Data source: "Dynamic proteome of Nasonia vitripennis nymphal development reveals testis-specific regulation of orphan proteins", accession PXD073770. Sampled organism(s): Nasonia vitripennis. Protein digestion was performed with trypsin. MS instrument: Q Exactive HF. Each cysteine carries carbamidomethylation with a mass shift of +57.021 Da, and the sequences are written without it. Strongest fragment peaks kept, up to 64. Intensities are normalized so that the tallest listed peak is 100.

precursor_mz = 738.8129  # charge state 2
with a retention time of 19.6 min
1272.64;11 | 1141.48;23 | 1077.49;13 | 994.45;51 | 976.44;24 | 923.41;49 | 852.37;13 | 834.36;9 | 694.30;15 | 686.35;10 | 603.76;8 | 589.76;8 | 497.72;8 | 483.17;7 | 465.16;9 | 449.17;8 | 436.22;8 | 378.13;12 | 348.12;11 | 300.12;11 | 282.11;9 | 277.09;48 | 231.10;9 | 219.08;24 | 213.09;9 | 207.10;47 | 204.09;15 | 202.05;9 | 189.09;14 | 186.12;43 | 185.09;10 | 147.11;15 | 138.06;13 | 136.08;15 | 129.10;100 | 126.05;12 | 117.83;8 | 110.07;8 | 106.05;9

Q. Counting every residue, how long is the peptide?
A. 14 amino acid residues.

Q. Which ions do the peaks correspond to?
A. 106.05 = y1+, 136.08 = imm Y, 186.12 = b2+, 189.09 = y2-H2O+, 207.10 = y2+, 213.09 = internal-ET-H2O, 219.08 = internal-AM(+15.99), 231.10 = internal-ET, 277.09 = internal-M(+15.99)E, 348.12 = internal-AM(+15.99)E, 378.13 = internal-M(+15.99)ET, 436.22 = b4+, 449.17 = internal-AM(+15.99)ET, 465.16 = y4-H2O+, 483.17 = y4+, 497.72 = b10++, 694.30 = b6+, 834.36 = b8-H2O+, 852.37 = b8+, 923.41 = b9+, 976.44 = b10-H2O+, 994.45 = b10+, 1141.48 = b11+

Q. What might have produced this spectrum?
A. {"GKYSEESAAAM(+15.99)ETS": 0.99}

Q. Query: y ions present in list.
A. y1, y2 and y4.

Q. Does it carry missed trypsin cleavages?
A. missed=1; after K2.